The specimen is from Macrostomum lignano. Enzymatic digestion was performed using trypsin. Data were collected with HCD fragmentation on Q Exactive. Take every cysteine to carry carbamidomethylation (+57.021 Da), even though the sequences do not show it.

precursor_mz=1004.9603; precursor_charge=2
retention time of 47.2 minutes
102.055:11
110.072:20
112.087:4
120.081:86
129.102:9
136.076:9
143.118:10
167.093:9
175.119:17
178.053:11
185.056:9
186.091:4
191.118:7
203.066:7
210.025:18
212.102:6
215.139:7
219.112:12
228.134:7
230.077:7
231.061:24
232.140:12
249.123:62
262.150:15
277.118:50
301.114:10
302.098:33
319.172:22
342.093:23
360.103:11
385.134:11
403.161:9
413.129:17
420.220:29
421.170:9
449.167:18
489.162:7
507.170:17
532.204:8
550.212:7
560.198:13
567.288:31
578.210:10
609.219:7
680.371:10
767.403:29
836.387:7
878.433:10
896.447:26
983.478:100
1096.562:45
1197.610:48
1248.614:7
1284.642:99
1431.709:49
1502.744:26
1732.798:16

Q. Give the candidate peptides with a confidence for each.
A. FEN[Deamidated]DAFSTISESLFTSGR
Match confidence: 98%

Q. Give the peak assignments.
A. [(102.055, "immonium E"), (112.087, "immonium R-NH3"), (120.081, "immonium F"), (175.119, "y(1)"), (191.118, "AF-CO internal"), (203.066, "N[Deamidated]D-CO internal"), (215.139, "TI internal"), (219.112, "AF internal"), (231.061, "N[Deamidated]D internal"), (232.140, "y(2)"), (249.123, "a(2)"), (277.118, "b(2)"), (302.098, "N[Deamidated]DA internal"), (319.172, "y(3)"), (342.093, "EN[Deamidated]D-H2O internal"), (360.103, "EN[Deamidated]D internal"), (420.220, "y(4)"), (421.170, "DAFS internal"), (449.167, "N[Deamidated]DAF internal"), (489.162, "b(4)-H2O"), (507.170, "b(4)"), (550.212, "a(5)"), (560.198, "b(5)-H2O"), (567.288, "y(5)"), (578.210, "b(5)"), (680.371, "y(6)"), (767.403, "y(7)"), (878.433, "y(8)-H2O"), (896.447, "y(8)"), (983.478, "y(9)"), (1096.562, "y(10)"), (1197.610, "y(11)"), (1284.642, "y(12)"), (1431.709, "y(13)"), (1502.744, "y(14)"), (1732.798, "y(16)")]

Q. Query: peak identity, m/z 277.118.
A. The peak at m/z 277.118 is the ion b(2), which here means the first 2 residues (FE), charge 1+.

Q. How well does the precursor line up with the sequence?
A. Referenced to the computed m/z of 1004.9604, the error is -0.1 ppm.

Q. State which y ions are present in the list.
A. y1, y2, y3, y4, y5, y6, y7, y8, y9, y10, y11, y12, y13, y14 and y16.